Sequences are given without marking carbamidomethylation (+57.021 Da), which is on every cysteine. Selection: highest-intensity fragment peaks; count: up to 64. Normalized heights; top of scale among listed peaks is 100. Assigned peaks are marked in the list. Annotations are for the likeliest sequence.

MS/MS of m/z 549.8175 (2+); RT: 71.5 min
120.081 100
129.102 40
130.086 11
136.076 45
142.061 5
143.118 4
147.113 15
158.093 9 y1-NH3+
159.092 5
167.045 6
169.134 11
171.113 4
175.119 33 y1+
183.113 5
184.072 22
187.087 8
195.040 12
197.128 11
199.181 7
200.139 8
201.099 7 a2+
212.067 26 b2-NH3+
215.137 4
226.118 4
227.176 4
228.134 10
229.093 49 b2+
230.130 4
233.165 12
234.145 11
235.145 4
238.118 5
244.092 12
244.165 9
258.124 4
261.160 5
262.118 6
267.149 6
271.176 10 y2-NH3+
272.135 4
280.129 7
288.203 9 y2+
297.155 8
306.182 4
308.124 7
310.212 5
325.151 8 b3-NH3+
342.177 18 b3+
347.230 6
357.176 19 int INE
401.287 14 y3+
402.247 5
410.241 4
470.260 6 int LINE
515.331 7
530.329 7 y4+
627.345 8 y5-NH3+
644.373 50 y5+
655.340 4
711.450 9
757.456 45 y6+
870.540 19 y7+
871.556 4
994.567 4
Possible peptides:
- NNLINEIIR | 99%
Modifications: none | Formula: C47H83N15O15 | Calculated mass: 1097.6193 Da | Backbone bonds with an ion: 7 of 8 | From protein: Lipoprotein (TDE_0730, Q73PR6) | Species: Treponema denticola | Neutral mass: 1097.620 Da

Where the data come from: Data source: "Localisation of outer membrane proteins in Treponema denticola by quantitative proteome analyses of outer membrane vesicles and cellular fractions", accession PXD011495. This sample is of Treponema denticola ATCC 35405 origin. Conditions of this sample: strain: ATCC 35405. Proteolysis was carried out with trypsin. Measured on Q Exactive.